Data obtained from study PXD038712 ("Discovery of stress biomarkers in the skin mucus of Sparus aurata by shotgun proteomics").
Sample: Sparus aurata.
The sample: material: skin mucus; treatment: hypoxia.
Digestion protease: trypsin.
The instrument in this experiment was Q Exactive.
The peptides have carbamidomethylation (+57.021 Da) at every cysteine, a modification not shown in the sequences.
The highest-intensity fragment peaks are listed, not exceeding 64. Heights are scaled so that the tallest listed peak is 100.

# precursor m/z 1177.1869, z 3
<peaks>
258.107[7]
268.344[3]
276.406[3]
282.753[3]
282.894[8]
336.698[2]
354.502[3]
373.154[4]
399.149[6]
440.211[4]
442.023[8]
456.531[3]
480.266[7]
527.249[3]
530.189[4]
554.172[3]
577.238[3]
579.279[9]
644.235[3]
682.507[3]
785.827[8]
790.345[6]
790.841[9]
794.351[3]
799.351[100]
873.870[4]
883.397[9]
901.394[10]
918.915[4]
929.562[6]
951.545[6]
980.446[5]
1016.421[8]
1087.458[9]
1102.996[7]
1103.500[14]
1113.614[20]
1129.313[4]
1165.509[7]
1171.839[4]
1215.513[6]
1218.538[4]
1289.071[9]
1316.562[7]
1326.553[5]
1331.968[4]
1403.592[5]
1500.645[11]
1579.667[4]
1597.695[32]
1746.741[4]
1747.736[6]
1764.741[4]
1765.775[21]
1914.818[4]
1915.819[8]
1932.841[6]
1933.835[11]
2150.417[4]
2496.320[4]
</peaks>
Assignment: QETGMDYKPGMSPPSSAPAPPSTQADSSSCPHAR (prob. 90%)
Formula: C145H225N43O54S3; Calculated mass: 3528.5344 Da; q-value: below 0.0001; Source protein: Bifunctional glutamate/proline--tRNA ligase (EPRS1, A0A671YUF6); Protein positions: 802-835; Neutral mass: 3528.539 Da
Assigned peaks: 258.107 is b2; 373.154 is int(PGMS); 399.149 is b4-NH3; 440.211 is int(PPSSA); 480.266 is y4; 530.189 is b5-NH3; 644.235 is b6-H2O; 790.345 is y15-H2O++; 790.841 is y15-NH3++; 799.351 is y15++; 873.870 is b17-H2O++; 883.397 is y17++; 901.394 is y8; 918.915 is y18++; 1016.421 is y9; 1087.458 is y10; 1102.996 is y22++; 1103.500 is y22++ iso1; 1215.513 is y11; 1289.071 is y26++; 1316.562 is y12; 1403.592 is y13; 1500.645 is y14; 1597.695 is y15; 1746.741 is b17-H2O; 1747.736 is b17-NH3; 1764.741 is b17; 1765.775 is y17; 1914.818 is b19-H2O; 1915.819 is b19-NH3; 1932.841 is b19; 1933.835 is b19 iso1